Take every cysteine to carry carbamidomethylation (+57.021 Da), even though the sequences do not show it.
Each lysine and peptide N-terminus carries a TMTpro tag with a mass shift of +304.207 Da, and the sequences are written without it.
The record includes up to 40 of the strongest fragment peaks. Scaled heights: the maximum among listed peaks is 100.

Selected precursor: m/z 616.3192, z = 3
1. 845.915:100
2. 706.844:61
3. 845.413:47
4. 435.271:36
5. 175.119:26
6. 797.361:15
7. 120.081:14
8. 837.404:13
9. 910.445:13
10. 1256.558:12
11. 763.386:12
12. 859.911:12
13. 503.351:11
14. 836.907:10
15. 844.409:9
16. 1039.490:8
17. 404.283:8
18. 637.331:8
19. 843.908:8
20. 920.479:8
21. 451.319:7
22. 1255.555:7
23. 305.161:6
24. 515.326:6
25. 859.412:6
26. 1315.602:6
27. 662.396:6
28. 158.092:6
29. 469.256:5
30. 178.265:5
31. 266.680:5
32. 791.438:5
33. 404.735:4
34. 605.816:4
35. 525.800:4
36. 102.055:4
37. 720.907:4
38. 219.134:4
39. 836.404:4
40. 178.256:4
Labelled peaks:
706.844: b9(2+)
435.271: y3
175.119: y1
797.361: y6
120.081: immonium F
910.445: y7
763.386: b10(2+)
1039.490: y8
637.331: y5
920.479: b5-NH3
305.161: y2-NH3
515.326: b2-NH3
1315.602: y10
662.396: b3-NH3
158.092: y1-NH3
469.256: b5(2+)
266.680: b2(2+)
791.438: b4-NH3
404.735: b4(2+)
605.816: b7(2+)
525.800: b6(2+)
102.055: immonium E
ID: ARFEELCSDLFR
Probability correct: 99%
Modified residues: only the fixed ones; Error: -0.6 ppm; Cleavages seen: 8 of 11; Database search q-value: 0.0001; Precursor neutral mass: 1845.936 Da; Stretches of unproven order: A1-R2, F3-E4, S8-D9

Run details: Taxon: Mus musculus. The sample: material: heart. Protease: trypsin. Which instrument and fragmentation? Orbitrap Fusion Lumos and HCD.